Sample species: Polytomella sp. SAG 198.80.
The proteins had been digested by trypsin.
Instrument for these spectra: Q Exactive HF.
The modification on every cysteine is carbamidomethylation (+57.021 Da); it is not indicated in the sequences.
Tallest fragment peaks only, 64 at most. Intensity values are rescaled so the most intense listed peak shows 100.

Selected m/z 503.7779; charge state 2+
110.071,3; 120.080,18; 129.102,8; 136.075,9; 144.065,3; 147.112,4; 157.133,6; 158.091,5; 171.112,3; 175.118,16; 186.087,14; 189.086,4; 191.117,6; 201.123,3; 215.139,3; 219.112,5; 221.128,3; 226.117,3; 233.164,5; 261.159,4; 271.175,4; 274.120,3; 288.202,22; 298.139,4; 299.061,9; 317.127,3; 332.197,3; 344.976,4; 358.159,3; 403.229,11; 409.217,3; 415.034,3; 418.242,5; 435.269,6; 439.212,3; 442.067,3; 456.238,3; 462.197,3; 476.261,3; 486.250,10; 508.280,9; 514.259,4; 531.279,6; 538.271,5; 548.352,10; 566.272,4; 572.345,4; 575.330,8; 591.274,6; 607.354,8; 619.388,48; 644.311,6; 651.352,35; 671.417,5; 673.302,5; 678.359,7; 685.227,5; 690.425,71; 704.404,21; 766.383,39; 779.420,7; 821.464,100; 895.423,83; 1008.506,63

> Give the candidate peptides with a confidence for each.
#1 GQMAALFLR 99%

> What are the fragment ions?
821.464 y7 | 690.425 y6 | 619.388 y5 | 288.202 y2 | 120.080 immonium F | 175.118 y1 | 186.087 b2 | 403.229 AALF internal | 548.352 y4 | 435.269 y3 | 418.242 y3-NH3 | 233.164 LF-CO internal | 158.091 a2 | 261.159 LF internal | 271.175 y2-NH3 | 332.197 ALF internal | 317.127 b3 | 274.120 MAA internal

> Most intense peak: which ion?
m/z 821.464 = y7; the last 7 residues (MAALFLR), charge 1+.

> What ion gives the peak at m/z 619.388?
m/z 619.388 = y5; the last 5 residues (ALFLR), charge 1+.

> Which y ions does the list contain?
y1, y2, y3, y4, y5, y6 and y7.

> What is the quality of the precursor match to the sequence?
The error is -1.7 ppm relative to the theoretical m/z of 503.7788.